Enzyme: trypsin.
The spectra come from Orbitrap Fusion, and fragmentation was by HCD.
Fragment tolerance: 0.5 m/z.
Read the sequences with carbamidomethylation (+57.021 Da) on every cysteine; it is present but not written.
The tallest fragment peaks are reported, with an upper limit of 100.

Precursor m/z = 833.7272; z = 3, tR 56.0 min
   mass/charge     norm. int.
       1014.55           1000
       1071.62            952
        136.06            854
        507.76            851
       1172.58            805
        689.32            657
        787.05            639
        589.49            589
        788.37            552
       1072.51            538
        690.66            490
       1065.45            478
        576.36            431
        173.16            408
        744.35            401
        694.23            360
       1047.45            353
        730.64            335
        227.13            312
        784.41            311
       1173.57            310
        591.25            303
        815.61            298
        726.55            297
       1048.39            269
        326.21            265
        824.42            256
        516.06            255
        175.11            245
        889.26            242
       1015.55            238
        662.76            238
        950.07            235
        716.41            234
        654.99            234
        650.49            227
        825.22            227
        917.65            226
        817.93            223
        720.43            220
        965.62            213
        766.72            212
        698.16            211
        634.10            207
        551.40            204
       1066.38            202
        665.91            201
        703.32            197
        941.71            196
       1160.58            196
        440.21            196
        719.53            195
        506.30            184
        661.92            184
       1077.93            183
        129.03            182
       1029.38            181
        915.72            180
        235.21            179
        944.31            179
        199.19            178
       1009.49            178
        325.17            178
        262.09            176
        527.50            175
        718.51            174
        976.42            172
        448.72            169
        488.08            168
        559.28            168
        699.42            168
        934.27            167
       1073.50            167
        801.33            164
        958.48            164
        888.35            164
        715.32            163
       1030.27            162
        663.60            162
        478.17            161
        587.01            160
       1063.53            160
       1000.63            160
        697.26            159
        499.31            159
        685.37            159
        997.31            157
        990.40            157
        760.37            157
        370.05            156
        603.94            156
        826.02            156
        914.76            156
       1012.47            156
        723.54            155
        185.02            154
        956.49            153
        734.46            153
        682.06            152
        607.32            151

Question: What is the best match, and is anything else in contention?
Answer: SISNNAEYGEYVTGPEVINAESR
Confidence: 0.99
Also possible: nothing close

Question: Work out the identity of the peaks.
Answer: y9 1014.55 | y10 1071.62 | immonium Y 136.06 | y9^2 507.76 | y11 1172.58 | y6 689.32 | y7 788.37 | y10 M+1 1072.51 | b10 1065.45 | y5 576.36 | a2 173.16 | b10-H2O 1047.45 | y11 M+1 1173.57 | y1 175.11 | y9 M+1 1015.55 | b7 716.41 | b10 M+1 1066.38 | y2 262.09 | y5-NH3 or a6 559.28 | y11^2 587.01

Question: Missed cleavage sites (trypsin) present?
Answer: Zero.